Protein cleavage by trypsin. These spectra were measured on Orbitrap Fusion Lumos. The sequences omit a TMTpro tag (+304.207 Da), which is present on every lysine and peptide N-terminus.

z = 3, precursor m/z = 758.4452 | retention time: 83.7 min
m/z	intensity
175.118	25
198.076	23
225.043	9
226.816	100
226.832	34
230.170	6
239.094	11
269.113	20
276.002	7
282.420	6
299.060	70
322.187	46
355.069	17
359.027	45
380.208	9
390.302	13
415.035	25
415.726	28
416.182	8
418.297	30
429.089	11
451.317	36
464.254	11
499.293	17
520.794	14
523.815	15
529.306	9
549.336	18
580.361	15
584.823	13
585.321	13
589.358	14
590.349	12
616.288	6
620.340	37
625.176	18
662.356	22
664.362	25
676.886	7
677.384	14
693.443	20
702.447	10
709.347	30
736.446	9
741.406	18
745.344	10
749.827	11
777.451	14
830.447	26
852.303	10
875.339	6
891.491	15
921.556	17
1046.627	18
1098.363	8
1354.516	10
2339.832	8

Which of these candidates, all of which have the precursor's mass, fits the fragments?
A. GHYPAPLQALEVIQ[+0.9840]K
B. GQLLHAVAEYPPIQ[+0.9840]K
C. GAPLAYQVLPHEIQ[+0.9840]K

The answer is A. Counting the matched b and y ions gives 15 for A, 3 for B and 3 for C.

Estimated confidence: secure, 99%
Peak identities: {"y1": 451.317, "y2": 580.361, "y3": 693.443, "y5": 921.556, "b2": 499.293, "b3": 662.356, "b4^2": 380.208, "b5": 830.447, "b5^2": 415.726, "b6^2": 464.254, "b7^2": 520.794, "b8^2": 584.823, "b9^2": 620.340, "b10^2": 676.886, "b11^2": 741.406, "b8^2 iso1": 585.321}